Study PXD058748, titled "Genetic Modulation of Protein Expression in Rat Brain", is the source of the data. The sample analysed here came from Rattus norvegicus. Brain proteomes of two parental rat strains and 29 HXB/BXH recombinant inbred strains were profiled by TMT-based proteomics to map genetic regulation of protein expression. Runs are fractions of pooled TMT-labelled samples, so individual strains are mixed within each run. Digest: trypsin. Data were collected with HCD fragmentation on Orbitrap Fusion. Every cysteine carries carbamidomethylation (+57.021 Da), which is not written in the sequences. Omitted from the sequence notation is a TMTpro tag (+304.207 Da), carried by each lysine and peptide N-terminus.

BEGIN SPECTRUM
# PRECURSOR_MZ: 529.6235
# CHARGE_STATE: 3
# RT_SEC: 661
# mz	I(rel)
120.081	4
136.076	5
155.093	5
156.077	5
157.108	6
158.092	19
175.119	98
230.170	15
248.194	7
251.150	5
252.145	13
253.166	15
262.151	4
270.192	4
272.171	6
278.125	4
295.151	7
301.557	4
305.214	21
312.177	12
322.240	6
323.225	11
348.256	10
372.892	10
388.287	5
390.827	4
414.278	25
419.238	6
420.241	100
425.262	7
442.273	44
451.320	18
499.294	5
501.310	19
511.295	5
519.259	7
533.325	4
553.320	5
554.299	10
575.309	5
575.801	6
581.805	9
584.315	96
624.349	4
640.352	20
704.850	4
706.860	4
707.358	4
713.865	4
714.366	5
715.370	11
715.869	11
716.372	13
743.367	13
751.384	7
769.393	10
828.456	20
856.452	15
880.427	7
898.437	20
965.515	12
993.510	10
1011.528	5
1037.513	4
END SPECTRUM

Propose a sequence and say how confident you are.
DLREESQLHR (very strong, 99%)

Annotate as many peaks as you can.
175.119 -> y1; 312.177 -> y2; 425.262 -> y3; 553.320 -> y4; 640.352 -> y5; 769.393 -> y6; 898.437 -> y7; 584.315 -> y9(2+); 420.241 -> b1; 533.325 -> b2; 581.805 -> b7(2+); 157.108 -> y1-H2O; 158.092 -> y1-NH3; 295.151 -> y2-NH3; 751.384 -> y6-H2O; 880.427 -> y7-H2O; 1037.513 -> y8-NH3; 519.259 -> y8-NH3(2+); 575.309 -> y9-H2O(2+); 575.801 -> y9-NH3(2+); 251.150 -> int(LH); 270.192 -> int(LR); 305.214 -> whole tag

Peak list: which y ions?
y1, y2, y3, y4, y5, y6, y7 and y9.

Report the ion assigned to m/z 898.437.
The peak at m/z 898.437 is assigned to y7, which represents the last 7 residues (EESQLHR), charge 1+.

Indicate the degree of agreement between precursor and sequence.
The mass error is -0.7 ppm, as the calculated m/z is 529.6238.

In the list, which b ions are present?
b1, b2 and b7.